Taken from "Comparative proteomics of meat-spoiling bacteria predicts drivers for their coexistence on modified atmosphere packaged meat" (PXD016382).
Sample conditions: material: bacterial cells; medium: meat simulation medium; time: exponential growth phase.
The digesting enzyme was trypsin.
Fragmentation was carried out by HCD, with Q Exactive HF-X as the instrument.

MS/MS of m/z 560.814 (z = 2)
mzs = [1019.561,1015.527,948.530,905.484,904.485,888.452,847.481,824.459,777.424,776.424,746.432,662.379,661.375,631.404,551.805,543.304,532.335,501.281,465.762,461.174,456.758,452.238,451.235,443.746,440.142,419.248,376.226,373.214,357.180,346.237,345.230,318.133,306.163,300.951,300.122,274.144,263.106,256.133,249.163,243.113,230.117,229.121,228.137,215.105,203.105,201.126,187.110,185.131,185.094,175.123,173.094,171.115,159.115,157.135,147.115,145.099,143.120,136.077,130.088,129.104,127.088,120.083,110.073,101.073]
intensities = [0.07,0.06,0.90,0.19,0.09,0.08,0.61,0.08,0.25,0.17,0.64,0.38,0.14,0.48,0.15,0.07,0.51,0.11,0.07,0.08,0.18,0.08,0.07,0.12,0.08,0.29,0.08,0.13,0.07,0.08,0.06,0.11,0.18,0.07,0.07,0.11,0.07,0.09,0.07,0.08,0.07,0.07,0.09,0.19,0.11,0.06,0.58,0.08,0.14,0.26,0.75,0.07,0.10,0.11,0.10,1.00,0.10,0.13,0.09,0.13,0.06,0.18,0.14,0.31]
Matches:
* TATTDVLIMR	0.99
Mods: none
Cleavages seen: 9 of 9
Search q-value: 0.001
Observed mass: 1119.613 Da
Residues whose order the peaks leave open: none
Peak assignments: 175.123 is y1, 306.163 is y2, 419.248 is y3, 532.335 is y4, 631.404 is y5, 746.432 is y6, 847.481 is y7, 948.530 is y8, 1019.561 is y9, 173.094 is b2, 274.144 is b3, 465.762 is y8-18(2+), 501.281 is y9-18(2+), 256.133 is b3-18, 357.180 is b4-18, 145.099 is a2, 551.805 is parent-18(2+), 185.094 is internal TT-18, 187.110 is internal DV-28, 203.105 is internal TT, 215.105 is internal DV, 300.122 is internal TTD-18, 318.133 is internal TTD